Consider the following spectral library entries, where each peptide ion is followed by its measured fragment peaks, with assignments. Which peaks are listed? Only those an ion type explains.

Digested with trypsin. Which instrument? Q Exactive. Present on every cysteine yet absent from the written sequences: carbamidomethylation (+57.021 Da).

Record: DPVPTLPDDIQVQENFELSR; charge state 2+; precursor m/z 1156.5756
120.081 72 imm F
169.133 94 internal PV-CO
171.113 165 internal PT-CO
175.119 138 y1
181.097 760 internal PT-H2O
185.092 256 a2
197.128 91 internal PV
199.107 377 internal PT
213.087 579 b2
262.151 97 y2
280.165 44 internal VPT-H2O
284.160 49 a3
294.144 165 b3-H2O
294.181 420 internal PVP
298.175 51 internal VPT
312.155 428 b3
312.191 137 internal PTL
326.171 40 internal LPD
328.113 336 internal PDD
375.235 150 y3
409.207 155 b4
427.219 283 internal TLPD
441.198 185 internal LPDD
492.245 71 b5-H2O
504.279 77 y4
510.258 46 b5
569.256 160 internal PDDIQ
595.346 49 a6
605.328 58 b6-H2O
623.339 53 b6
639.297 79 internal PTLPDD
651.348 69 y5
668.323 91 internal PDDIQV
748.361 46 y6-NH3
765.388 195 y6
845.407 68 y14++
894.430 141 y7
1005.466 65 y8-NH3
1022.488 287 y8
1121.558 234 y9
1232.599 104 y10-NH3
1249.616 252 y10
1362.699 327 y11
1477.727 217 y12
1592.751 73 y13
1672.786 77 y14-NH3
1689.808 999 y14
1802.894 67 y15
1903.949 54 y16
2001.005 219 y17
Estimated confidence: 99%